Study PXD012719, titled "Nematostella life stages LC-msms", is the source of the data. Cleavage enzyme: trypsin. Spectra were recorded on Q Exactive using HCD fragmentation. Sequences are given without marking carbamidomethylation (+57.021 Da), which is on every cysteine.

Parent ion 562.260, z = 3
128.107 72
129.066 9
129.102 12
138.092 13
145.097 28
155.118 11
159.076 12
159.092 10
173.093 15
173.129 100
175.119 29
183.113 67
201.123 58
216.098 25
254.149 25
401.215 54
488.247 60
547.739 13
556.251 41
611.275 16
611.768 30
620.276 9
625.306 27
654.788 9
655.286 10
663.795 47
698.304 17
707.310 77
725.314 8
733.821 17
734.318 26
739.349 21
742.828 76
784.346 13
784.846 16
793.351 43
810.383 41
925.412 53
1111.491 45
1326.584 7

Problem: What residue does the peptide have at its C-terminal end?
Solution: That is arginine (R).

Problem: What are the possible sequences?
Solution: VTASSQWDANHSPER
Est. probability: 99%

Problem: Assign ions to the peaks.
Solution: 145.10 = internal-TA-CO, 159.08 = internal-AS, 159.09 = imm W, 173.09 = internal-TA, 173.13 = a2, 175.12 = y1, 183.11 = b2-H2O, 201.12 = b2, 216.10 = internal-SQ, 254.15 = b3-H2O, 401.22 = y3, 488.25 = y4, 547.74 = y9-NH3++, 556.25 = y9++, 611.28 = y10-H2O++, 611.77 = y10-NH3++, 620.28 = y10++, 625.31 = y5, 654.79 = y11-H2O++, 655.29 = y11-NH3++, 663.80 = y11++, 698.30 = y12-H2O++, 707.31 = y12++, 733.82 = y13-H2O++, 734.32 = y13-NH3++, 739.35 = y6, 742.83 = y13++, 784.35 = y14-H2O++, 784.85 = y14-NH3++, 793.35 = y14++, 810.38 = y7, 925.41 = y8, 1111.49 = y9, 1326.58 = y11

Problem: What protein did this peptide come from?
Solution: F5/8 type C domain-containing protein (NEMVEDRAFT_v1g239698, A7RP38), residues 146 to 160 (shared; other genes: 1).

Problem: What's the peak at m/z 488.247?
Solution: m/z 488.247: y4, the last 4 residues (SPER), charge 1+.

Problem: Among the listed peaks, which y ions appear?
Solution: y1, y3, y4, y5, y6, y7, y8, y9, y10, y11, y12, y13 and y14.

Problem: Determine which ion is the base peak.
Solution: m/z 173.129 = a2; the first 2 residues (VT), charge 1+, minus CO.